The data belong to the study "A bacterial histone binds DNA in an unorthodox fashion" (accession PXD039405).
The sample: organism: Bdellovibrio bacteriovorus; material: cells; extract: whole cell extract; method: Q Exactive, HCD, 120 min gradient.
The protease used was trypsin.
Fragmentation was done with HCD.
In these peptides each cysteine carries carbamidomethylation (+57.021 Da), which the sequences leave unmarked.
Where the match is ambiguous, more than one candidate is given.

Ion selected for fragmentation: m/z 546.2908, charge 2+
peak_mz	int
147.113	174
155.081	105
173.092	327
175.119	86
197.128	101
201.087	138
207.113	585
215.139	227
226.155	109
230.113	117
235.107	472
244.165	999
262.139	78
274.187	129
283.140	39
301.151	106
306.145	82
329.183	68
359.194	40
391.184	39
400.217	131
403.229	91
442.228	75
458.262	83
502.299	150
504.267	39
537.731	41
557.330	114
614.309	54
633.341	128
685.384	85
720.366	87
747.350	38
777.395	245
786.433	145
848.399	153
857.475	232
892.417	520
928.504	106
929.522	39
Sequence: YAATQVVDPK
Probability: 0.99
Also possible: n/a
Modified residues: none
Formula: C49H78N12O16
Precursor error: +1.1 ppm
Intensity explained: 66%
Cleavages seen: 9 of 9
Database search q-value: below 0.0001
Protein: Sensory/regulatory protein RpfC (B9G79_02315, A0A1Z3N4T4)
Residues the ladder does not order: none
Annotated peaks:
- 147.113: y1
- 155.081: int AT-H2O
- 173.092: int AT
- 207.113: a2
- 226.155: y2-H2O
- 230.113: int TQ
- 235.107: b2
- 244.165: y2
- 283.140: int ATQ-H2O
- 301.151: int ATQ
- 306.145: b3
- 329.183: int TQV
- 359.194: y3
- 400.217: int ATQV
- 442.228: int QVVD
- 458.262: y4
- 557.330: y5
- 685.384: y6
- 786.433: y7
- 848.399: b8
- 857.475: y8
- 928.504: y9
Probably co-isolated: AEDGSMVEVR, charge 2, m/z 546.75; its peaks: y1 175.119, b2 201.087, y2 274.187, y3 403.229, y4 502.299, y5 633.341, y6 720.366, y7 777.395, y8 892.417